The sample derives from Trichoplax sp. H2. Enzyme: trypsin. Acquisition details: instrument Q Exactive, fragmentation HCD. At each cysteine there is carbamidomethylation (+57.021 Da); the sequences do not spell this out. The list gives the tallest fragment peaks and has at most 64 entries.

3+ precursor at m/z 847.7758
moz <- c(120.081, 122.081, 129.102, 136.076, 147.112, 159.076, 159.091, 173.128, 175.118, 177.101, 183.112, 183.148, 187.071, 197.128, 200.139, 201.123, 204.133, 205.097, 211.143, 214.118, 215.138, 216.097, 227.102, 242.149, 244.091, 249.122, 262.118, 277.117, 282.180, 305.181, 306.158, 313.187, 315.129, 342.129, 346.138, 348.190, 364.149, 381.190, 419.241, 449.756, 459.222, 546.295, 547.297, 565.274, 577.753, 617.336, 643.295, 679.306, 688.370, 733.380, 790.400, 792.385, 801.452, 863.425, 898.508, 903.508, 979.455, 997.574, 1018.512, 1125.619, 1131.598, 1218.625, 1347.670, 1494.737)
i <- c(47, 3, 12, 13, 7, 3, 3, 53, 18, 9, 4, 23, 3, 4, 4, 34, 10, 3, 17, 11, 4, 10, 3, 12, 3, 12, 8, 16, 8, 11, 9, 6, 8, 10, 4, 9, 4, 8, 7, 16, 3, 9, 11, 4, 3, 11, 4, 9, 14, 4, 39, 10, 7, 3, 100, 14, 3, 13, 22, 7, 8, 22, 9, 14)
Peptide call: TNTNDLDELSSLLQVPLAAGTVNR (confidence 90%)
Share of listed intensity explained: 27%; Bond coverage: 8 of 23; Neutral mass: 2540.306 Da; Order taken from the database: T1-N2, T3-Q14, G20-N23
Marked peaks: {"y1+": 175.12, "y5+": 546.30, "y6+": 617.34, "y7+": 688.37, "y8+": 801.45, "y9+": 898.51, "y9++": 449.76, "y10+": 997.57, "b2+": 216.10, "internal PLA": 282.18, "internal LAAG": 313.19}
Likely also present: TVFESLDIGWQLMR/2 at m/z 847.93, with b2+ 201.12, y2+ 306.16, b3+ 348.19, y3+ 419.24, y4+ 547.30, y5+ 733.38, y6+ 790.40, y8+ 1018.51, y9+ 1131.60, y10+ 1218.63, y11+ 1347.67, y12+ 1494.74